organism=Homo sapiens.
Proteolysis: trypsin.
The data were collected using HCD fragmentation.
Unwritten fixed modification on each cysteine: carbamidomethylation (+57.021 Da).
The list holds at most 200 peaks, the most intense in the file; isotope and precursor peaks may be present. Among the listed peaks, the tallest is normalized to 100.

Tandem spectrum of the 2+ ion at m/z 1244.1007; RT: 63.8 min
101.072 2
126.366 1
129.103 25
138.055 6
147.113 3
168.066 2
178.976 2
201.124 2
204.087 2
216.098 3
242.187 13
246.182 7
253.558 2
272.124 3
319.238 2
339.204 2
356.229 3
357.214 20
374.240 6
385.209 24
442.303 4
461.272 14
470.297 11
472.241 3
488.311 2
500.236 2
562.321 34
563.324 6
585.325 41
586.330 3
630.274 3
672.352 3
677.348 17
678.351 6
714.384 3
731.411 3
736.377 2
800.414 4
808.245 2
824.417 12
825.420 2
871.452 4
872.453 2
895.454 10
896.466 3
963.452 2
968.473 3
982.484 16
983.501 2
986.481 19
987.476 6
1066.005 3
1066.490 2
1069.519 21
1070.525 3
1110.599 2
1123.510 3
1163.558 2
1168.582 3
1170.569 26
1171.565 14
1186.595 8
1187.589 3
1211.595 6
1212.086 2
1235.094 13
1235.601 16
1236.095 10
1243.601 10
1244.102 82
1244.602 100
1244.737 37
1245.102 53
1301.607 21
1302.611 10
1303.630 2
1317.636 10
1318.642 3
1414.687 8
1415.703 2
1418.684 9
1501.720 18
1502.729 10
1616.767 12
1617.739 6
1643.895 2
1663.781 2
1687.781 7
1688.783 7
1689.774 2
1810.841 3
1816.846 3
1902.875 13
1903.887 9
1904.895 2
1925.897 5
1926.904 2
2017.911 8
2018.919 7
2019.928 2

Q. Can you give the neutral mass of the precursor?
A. 2486.187 Da; that is (m/z − 1.00728) times 2.

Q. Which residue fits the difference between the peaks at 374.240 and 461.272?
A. Taking the difference yields 87.032, in agreement with serine (S), residue mass 87.032.

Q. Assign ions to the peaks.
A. y1 (147.113) | y2 (246.182) | y3 (374.240) | y4 (461.272) | y5 (562.321) | y6 (677.348) | y7 (824.417) | y8 (895.454) | y9 (982.484) | y10 (1069.519) | y11 (1170.569) | y12 (1301.607) | y13 (1414.687) | y14 (1501.720) | y16 (1687.781) | y18 (1902.875) | y19 (2017.911) | y20²⁺ (1066.005) | y21²⁺ (1123.510) | b2 (242.187) | b3 (357.214) | b4 (470.297) | b5 (585.325) | b6 (672.352) | b7 (800.414) | b8 (871.452) | b9 (986.481) | b11 (1186.595) | b12 (1317.636) | b13 (1418.684) | b16 (1663.781) | b17 (1810.841) | b18 (1925.897) | b18²⁺ (963.452) | y1-H2O (129.103) | y3-H2O (356.229) | b3-H2O (339.204) | b9-H2O (968.473) | b11-H2O (1168.582) | a4 (442.303) | p-H2O²⁺ (1235.094) | p²⁺ (1244.102) | internal SL (201.124) | internal SQ (216.098) | internal KDLN(+0.98) (472.241) | immonium Q (101.072) | y5 13C (563.324) | b5 13C (586.330) | y6 13C (678.351) | y7 13C (825.420) | b8 13C (872.453) | b9 13C (987.476) | y10 13C (1070.525) | y11 13C (1171.565) | b11 13C (1187.589) | p-H2O²⁺ 13C (1235.601) | p-H2O²⁺ 13C2 (1236.095) | p²⁺ 13C (1244.602) | p²⁺ 13C2 (1245.102) | y12 13C (1302.611) | b12 13C (1318.642) | y14 13C (1502.729) | y16 13C (1688.783) | y16 13C2 (1689.774) | y18 13C (1903.887) | y18 13C2 (1904.895) | b18 13C (1926.904) | y19 13C (2018.919) | y19 13C2 (2019.928)

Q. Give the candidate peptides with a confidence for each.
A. LKDLN(+0.98)SQADSLMTSSAFDTSQVK (very strong, 99%)

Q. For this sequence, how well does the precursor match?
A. +0.9 ppm, based on a calculated m/z of 1244.0996.

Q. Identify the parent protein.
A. Spectrin alpha chain, non-erythrocytic 1 (SPTAN1, Q13813), residues 1714 to 1736.